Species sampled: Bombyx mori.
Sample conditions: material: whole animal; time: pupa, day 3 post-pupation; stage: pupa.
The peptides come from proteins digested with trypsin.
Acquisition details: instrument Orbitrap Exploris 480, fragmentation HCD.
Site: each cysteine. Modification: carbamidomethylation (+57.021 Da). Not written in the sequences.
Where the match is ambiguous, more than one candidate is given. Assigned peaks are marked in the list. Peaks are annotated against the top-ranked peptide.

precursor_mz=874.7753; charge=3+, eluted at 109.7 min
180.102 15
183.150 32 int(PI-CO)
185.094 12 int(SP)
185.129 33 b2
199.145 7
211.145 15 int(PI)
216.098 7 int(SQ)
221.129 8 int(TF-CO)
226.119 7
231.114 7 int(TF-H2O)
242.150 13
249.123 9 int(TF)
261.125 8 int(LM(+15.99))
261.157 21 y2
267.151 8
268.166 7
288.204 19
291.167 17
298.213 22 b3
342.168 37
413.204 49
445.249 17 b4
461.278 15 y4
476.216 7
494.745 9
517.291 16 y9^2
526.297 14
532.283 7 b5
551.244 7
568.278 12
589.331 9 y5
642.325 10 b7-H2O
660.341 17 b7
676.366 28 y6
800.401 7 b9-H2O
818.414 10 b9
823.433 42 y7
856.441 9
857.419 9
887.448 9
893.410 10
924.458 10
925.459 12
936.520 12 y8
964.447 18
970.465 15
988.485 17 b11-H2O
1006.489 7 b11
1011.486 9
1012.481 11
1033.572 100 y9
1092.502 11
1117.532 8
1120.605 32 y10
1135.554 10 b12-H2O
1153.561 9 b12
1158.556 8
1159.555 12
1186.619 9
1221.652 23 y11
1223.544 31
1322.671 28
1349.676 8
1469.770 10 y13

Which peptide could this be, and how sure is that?
- AILM(+15.99)SGAGTSTFFTTSPIFSQSINK 0.99